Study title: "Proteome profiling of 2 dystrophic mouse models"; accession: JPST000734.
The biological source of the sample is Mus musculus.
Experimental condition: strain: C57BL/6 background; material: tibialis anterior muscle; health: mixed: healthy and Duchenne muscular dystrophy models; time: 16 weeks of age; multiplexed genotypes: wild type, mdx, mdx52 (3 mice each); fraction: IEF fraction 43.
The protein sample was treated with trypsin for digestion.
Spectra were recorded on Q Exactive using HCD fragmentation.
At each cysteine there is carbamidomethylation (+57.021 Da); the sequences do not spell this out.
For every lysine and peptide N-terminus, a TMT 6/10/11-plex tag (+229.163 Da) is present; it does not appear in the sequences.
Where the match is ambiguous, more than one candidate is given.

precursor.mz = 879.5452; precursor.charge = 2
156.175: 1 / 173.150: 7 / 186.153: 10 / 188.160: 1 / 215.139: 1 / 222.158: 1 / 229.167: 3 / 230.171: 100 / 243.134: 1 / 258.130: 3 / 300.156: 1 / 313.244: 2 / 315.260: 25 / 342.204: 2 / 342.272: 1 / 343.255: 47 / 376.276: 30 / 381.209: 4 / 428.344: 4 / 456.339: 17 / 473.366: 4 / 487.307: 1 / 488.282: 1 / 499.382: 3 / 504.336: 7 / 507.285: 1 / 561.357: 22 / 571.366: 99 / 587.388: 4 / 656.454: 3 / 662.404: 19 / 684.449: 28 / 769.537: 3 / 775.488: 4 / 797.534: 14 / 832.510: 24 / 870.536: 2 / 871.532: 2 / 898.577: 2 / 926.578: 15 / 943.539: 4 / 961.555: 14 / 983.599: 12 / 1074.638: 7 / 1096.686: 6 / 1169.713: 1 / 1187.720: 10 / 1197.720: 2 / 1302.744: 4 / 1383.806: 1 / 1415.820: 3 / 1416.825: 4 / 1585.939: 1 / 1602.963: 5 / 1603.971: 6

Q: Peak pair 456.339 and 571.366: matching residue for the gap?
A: A gap of 115.027 fits aspartate (D), residue mass 115.027.

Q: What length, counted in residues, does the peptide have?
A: A total of 12 residues.

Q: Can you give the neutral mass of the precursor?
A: Using (m/z − 1.00728) × 2, the mass is 1757.076 Da.

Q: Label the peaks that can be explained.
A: 376.276 = y1 +K | 504.336 = y2 +Q | 561.357 = y3 +G | 662.404 = y4 +T | 775.488 = y5 +L | 832.510 = y6 +G | 961.555 = y7 +E | 1074.638 = y8 +L | 1187.720 = y9 +L | 1302.744 = y10 +D | 1415.820 = y11 +L | 343.255 = b1 +L | 456.339 = b2 +L | 571.366 = b3 +D | 684.449 = b4 +L | 797.534 = b5 +L | 926.578 = b6 +E | 983.599 = b7 +G | 1096.686 = b8 +L | 1197.720 = b9 +T | 487.307 = y2-NH3 | 943.539 = y7-H2O | 1169.713 = y9-H2O | 315.260 = a1 | 428.344 = a2 | 656.454 = a4 | 769.537 = a5 | 898.577 = a6 | 870.536 = p-H2O++ | 215.139 = internal LT | 243.134 = internal LE | 300.156 = internal LEG | 342.204 = internal LDL | 230.171 = whole tag | 1416.825 = y11 isotope

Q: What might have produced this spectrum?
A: LLDLLEGLTGQK
Probability correct: 99%
Competing matches: -

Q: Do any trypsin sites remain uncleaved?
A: No.